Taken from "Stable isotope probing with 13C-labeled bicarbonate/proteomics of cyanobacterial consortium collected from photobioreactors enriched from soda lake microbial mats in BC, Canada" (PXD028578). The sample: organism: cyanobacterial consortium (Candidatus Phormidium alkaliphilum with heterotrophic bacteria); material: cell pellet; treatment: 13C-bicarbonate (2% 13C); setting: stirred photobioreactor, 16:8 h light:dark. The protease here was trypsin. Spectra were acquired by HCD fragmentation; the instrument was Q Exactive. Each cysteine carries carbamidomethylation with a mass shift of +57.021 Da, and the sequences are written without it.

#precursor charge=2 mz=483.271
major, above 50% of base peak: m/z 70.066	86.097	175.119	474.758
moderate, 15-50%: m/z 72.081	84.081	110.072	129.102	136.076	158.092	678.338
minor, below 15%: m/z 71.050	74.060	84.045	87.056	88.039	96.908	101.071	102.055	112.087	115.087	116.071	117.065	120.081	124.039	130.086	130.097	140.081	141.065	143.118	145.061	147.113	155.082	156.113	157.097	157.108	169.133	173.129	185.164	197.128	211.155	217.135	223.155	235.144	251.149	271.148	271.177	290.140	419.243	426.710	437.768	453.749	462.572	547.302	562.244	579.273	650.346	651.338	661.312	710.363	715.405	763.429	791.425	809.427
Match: RVYCVLR
Certainty: secure
Not ruled out: -
Modifications: only the fixed ones
Molecular formula: C42H72N14O10S
Theoretical neutral mass: 964.5277 Da
Bond coverage: 6 of 6
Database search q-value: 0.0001
Measured neutral mass: 964.527 Da
Fragment matches:
72.081  imm(V)
86.097  imm(L/I)
112.087  imm(R-NH3)
136.076  imm(Y)
157.108  y1-H2O
158.092  y1-NH3
175.119  y1
271.177  y2-NH3
290.140  b4^2+
419.243  b3
474.758  precursor-NH3^2+
547.302  y4
562.244  b4-NH3
579.273  b4
650.346  a5
661.312  b5-NH3
678.338  b5
710.363  y5
763.429  a6
791.425  b6
809.427  y6